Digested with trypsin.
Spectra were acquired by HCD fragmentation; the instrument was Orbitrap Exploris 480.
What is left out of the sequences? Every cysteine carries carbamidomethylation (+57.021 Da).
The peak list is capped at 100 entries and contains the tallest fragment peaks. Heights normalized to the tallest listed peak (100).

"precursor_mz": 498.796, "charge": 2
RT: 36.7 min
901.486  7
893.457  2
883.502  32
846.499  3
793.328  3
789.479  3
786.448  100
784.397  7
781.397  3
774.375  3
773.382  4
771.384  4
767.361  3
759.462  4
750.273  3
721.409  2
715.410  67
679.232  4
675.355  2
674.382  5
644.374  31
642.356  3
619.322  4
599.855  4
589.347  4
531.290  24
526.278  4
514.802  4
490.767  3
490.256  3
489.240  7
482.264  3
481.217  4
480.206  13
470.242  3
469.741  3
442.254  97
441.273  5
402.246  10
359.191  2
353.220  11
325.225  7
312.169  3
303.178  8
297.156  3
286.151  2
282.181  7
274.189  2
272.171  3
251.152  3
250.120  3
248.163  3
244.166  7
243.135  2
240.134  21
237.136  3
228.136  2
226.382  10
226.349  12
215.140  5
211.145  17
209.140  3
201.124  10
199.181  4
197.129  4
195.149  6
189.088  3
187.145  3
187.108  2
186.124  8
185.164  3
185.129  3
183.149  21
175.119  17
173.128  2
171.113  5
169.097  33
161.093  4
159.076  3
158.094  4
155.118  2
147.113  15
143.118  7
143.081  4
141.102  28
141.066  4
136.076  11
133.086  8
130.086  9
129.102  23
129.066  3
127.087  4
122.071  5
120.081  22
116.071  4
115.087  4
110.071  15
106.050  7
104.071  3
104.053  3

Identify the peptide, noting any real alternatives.
LPAALEQVR
Est. probability: 0.99
Close rivals: n/a

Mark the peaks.
115.09 [int. AA-CO], 141.10 [int. PA-CO], 143.08 [int. AA], 158.09 [y1-NH3], 169.10 [int. PA], 175.12 [y1], 183.15 [a2], 185.13 [int. AL], 211.15 [b2], 215.14 [int. LE-CO], 228.14 [int. QV], 240.13 [int. PAA], 243.14 [int. LE], 274.19 [y2], 282.18 [b3], 325.23 [a4], 353.22 [b4], 402.25 [y3], 442.25 [y8 2+], 482.26 [int. PAALE], 531.29 [y4], 644.37 [y5], 715.41 [y6], 786.45 [y7], 883.50 [y8]

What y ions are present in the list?
y1, y2, y3, y4, y5, y6, y7 and y8.

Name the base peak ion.
The ion observed at m/z 786.448 is y7. It represents the last 7 residues (AALEQVR), charge 1+.

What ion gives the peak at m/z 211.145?
The ion b2 accounts for m/z 211.145: the first 2 residues (LP), charge 1+.

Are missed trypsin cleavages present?
None present.